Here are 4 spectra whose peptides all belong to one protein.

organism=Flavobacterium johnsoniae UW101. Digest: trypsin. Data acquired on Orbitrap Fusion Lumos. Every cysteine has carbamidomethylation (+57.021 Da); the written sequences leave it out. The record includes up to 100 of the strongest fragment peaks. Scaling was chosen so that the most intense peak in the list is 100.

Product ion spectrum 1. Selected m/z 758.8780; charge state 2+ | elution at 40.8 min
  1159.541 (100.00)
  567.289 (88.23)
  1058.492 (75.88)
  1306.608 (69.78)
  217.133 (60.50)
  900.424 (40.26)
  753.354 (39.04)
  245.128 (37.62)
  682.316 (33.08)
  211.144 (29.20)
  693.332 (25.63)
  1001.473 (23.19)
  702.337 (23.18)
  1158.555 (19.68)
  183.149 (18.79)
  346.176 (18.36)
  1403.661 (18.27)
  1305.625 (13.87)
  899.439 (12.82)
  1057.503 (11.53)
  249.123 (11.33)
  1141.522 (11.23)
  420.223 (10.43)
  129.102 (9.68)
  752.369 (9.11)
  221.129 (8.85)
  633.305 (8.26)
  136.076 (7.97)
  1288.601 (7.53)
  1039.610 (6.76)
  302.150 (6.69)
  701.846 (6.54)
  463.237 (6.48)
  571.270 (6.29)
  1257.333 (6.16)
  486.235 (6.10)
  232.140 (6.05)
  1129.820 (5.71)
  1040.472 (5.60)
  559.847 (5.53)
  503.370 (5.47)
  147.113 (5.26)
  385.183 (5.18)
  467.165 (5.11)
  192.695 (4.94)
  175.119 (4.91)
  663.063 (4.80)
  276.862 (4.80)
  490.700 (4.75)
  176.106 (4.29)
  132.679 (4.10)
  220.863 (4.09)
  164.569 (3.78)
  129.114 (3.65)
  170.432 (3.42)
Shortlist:
1) IPFTGTFAN[Deamidated]FSTGR (99%)
Matched peaks: {"129.114": "Imm-R", "175.119": "y(1)", "183.149": "a(2)", "211.144": "b(2)", "217.133": "internal PF-CO", "221.129": "internal FT-CO", "232.140": "y(2)", "245.128": "internal PF", "249.123": "internal FT", "346.176": "internal PFT", "420.223": "y(4)", "567.289": "y(5)", "571.270": "y(11)-H2O++", "682.316": "y(6)", "693.332": "y(13)-H2O++", "702.337": "y(13)++", "753.354": "y(7)", "900.424": "y(8)", "1001.473": "y(9)", "1040.472": "y(10)-H2O", "1058.492": "y(10)", "1141.522": "y(11)-H2O", "1159.541": "y(11)", "1288.601": "y(12)-H2O", "1306.608": "y(12)", "1403.661": "y(13)"}

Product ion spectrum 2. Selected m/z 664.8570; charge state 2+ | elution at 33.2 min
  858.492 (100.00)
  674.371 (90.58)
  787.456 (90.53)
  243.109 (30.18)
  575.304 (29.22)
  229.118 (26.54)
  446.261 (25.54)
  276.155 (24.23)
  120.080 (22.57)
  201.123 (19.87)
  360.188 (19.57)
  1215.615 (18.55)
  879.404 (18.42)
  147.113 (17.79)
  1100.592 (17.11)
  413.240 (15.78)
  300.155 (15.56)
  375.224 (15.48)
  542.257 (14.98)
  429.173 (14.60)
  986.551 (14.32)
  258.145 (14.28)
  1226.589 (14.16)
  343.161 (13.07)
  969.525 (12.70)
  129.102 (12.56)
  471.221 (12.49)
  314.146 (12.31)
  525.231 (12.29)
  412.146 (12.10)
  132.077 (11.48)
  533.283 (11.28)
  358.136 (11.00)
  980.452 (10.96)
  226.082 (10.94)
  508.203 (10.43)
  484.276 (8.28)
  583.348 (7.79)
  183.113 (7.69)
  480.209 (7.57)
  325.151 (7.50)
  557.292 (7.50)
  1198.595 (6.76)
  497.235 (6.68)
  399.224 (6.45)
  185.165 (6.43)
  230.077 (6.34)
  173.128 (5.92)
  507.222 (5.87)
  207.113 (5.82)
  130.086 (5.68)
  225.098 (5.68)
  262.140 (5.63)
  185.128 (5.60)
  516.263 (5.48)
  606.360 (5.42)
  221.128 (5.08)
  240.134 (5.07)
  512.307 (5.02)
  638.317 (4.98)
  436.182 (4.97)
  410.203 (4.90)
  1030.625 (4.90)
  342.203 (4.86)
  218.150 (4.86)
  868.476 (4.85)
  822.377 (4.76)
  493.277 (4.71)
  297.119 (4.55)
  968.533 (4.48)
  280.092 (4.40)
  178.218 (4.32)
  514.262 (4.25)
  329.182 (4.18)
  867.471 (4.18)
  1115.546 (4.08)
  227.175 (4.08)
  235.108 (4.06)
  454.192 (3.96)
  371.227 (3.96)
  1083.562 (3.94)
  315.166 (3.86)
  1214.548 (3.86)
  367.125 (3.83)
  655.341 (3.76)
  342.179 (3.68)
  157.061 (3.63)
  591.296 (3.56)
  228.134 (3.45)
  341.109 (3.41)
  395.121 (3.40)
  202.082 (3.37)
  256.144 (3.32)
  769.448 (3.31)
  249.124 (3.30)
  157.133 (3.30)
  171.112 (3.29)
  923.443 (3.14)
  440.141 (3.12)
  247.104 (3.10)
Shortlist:
1) LN[Deamidated]NQAIVEAVEK (99%)
Matched peaks: {"129.102": "y(1)-H2O", "130.086": "y(1)-NH3", "147.113": "y(1)", "157.133": "internal AI-CO", "171.112": "internal AV", "185.128": "internal AI", "201.123": "a(2)", "202.082": "internal N[Deamidated]N-CO", "229.118": "b(2)", "230.077": "internal N[Deamidated]N", "243.109": "internal NQ", "258.145": "y(2)-H2O", "276.155": "y(2)", "300.155": "internal VEA", "314.146": "internal NQA", "315.166": "a(3)", "325.151": "b(3)-H2O", "342.203": "internal IVE", "343.161": "b(3)", "358.136": "internal N[Deamidated]NQ", "375.224": "y(3)", "399.224": "internal VEAV", "413.240": "internal AIVE", "429.173": "internal N[Deamidated]NQA", "446.261": "y(4)", "454.192": "b(4)-NH3", "471.221": "b(4)", "514.262": "a(5)", "525.231": "b(5)-NH3", "542.257": "b(5)", "557.292": "y(5)-H2O", "575.304": "y(5)", "638.317": "b(6)-NH3", "655.341": "b(6)", "674.371": "y(6)", "769.448": "y(7)-H2O", "787.456": "y(7)", "858.492": "y(8)", "968.533": "y(9)-H2O", "969.525": "y(9)-NH3", "986.551": "y(9)", "1083.562": "y(10)-NH3", "1100.592": "y(10)", "1198.595": "y(11)-NH3", "1215.615": "y(11)"}

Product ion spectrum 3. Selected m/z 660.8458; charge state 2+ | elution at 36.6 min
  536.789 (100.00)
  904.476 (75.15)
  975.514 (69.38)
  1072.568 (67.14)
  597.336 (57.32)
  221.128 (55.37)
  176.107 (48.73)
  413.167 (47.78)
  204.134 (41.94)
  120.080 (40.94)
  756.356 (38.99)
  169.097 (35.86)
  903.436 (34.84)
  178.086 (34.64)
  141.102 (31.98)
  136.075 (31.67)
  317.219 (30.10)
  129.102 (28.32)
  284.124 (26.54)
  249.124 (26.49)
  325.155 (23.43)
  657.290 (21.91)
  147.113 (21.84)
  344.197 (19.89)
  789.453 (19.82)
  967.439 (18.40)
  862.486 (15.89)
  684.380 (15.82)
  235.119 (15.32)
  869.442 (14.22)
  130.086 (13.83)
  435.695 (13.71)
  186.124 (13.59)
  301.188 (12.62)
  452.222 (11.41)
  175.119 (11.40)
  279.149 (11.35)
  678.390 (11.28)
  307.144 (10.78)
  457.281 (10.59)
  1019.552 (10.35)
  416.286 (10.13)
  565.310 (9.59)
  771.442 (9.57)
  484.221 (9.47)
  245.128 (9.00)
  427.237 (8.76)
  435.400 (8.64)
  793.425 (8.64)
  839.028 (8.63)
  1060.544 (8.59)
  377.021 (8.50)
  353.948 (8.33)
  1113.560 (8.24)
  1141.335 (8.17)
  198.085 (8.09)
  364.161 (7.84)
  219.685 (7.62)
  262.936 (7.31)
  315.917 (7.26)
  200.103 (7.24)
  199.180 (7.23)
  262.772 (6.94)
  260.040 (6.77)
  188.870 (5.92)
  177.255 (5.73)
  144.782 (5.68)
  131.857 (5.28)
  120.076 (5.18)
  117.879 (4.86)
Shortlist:
1) FTPADEPFVIGK (99%)
Matched peaks: {"120.080": "Imm-F", "129.102": "y(1)-H2O", "130.086": "y(1)-NH3", "147.113": "y(1)", "186.124": "y(2)-H2O", "204.134": "y(2)", "221.128": "a(2)", "249.124": "b(2)", "284.124": "internal PAD", "317.219": "y(3)", "344.197": "internal PFV", "413.167": "internal PADE", "416.286": "y(4)", "457.281": "internal PFVI", "536.789": "y(10)++", "657.290": "internal PADEPF", "771.442": "y(7)-H2O", "789.453": "y(7)", "904.476": "y(8)", "975.514": "y(9)", "1072.568": "y(10)"}

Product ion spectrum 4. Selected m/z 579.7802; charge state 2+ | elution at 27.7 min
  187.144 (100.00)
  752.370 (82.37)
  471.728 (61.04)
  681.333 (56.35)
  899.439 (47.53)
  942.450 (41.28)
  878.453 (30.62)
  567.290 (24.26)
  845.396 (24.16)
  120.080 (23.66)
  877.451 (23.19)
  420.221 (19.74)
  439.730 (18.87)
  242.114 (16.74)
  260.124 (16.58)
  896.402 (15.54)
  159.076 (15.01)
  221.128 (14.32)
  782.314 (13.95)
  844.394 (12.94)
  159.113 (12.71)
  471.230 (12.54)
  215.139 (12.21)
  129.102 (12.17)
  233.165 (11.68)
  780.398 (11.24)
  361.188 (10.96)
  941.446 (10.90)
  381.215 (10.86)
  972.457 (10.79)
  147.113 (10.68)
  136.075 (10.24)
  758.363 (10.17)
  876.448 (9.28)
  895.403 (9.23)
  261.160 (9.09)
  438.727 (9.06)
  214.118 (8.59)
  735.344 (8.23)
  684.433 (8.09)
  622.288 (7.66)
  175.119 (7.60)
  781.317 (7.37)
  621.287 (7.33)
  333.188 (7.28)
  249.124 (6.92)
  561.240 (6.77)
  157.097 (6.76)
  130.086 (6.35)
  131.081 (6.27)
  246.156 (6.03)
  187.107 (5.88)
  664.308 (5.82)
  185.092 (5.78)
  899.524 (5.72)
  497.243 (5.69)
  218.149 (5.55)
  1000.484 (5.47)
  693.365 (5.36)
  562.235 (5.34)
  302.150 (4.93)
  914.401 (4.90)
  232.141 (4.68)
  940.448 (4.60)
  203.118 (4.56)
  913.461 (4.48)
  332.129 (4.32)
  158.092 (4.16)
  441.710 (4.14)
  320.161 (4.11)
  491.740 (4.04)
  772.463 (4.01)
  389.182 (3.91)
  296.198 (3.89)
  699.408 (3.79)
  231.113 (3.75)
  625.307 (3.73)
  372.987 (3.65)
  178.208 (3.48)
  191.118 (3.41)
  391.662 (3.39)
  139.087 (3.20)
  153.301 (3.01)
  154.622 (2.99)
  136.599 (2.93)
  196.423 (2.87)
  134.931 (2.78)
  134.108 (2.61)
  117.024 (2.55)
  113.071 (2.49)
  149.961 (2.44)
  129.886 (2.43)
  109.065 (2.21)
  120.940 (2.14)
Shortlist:
1) TGTFANFSTGR (99%)
Matched peaks: {"120.080": "Imm-F", "131.081": "a(2)", "158.092": "y(1)-NH3", "159.076": "b(2)", "175.119": "y(1)", "232.141": "y(2)", "242.114": "b(3)-H2O", "260.124": "b(3)", "302.150": "internal TFA-H2O", "320.161": "internal TFA", "333.188": "y(3)", "389.182": "b(4)-H2O", "420.221": "y(4)", "441.710": "y(8)-NH3++", "491.740": "y(9)-H2O++", "567.290": "y(5)", "664.308": "y(6)-NH3", "681.333": "y(6)", "735.344": "y(7)-NH3", "752.370": "y(7)", "899.439": "y(8)", "1000.484": "y(9)"}

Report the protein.
Transketolase, central region (Fjoh_0049, A5FNX8).

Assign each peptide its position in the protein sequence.
IPFTGTFANFSTGR (77-90), TGTFANFSTGR (80-90), FTPADEPFVIGK (176-187), LNNQAIVEAVEK (301-312).

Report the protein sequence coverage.
Sequence coverage is 12% (38 of 317 residues).